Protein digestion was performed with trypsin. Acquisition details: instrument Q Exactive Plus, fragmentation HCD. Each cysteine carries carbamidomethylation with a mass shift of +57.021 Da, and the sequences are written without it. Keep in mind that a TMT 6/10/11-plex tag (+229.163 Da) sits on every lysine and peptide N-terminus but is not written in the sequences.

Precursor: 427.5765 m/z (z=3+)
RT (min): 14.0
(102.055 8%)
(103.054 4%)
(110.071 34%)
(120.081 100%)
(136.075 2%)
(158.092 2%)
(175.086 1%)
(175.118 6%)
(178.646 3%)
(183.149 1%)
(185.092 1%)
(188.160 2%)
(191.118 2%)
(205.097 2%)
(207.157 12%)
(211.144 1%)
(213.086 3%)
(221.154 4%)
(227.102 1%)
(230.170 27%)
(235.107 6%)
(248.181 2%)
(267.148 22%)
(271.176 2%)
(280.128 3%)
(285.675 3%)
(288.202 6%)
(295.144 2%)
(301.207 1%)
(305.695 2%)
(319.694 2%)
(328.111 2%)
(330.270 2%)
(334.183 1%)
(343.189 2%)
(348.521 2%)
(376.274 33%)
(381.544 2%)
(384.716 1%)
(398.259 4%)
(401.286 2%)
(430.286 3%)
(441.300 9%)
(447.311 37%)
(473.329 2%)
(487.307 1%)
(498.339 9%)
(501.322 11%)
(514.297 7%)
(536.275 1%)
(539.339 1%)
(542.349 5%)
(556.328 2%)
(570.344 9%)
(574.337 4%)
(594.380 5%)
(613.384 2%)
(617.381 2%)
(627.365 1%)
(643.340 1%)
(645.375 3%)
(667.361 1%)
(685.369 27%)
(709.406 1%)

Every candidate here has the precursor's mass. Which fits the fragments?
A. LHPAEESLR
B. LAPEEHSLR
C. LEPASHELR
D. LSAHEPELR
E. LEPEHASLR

D, which is LSAHEPELR. Tally of matched b and y ions: 2 for A, 2 for B, 2 for C, 7 for D and 2 for E.

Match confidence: almost certain, 99%
Interpreted peaks: 102.055 (imm E) | 110.071 (imm H) | 158.092 (y1-NH3) | 175.118 (y1) | 230.170 (intact tag) | 271.176 (y2-NH3) | 288.202 (y2) | 319.694 (b4 2+) | 430.286 (b2) | 473.329 (a3) | 501.322 (b3) | 514.297 (y4) | 643.340 (y5)